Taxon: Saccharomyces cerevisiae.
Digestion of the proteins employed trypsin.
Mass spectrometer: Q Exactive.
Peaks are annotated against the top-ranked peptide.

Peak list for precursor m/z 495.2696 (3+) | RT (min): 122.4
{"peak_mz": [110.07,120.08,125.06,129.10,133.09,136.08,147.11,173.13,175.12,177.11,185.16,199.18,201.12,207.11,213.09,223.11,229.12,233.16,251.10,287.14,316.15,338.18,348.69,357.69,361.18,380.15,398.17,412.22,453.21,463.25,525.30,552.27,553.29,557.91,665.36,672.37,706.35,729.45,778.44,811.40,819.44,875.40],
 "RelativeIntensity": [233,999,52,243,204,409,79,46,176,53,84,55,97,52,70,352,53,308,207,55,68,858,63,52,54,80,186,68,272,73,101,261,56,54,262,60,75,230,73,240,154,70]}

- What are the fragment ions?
  y1 +R (175.12), y2 +Y (338.18), y3 +D (453.21), y4 +V (552.27), y5 +L (665.36), y6 +L (778.44), b6 (706.35), b7 +L (819.44), imm. F (120.08), imm. Y (136.08)

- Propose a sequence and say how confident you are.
  FFKGPELLVDYR (99%)

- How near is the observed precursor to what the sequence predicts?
  The m/z calculates to 495.2696, so the error is -0.1 ppm.

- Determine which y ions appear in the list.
  y1, y2, y3, y4, y5 and y6.

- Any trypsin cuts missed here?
  The sequence shows 1: after K3.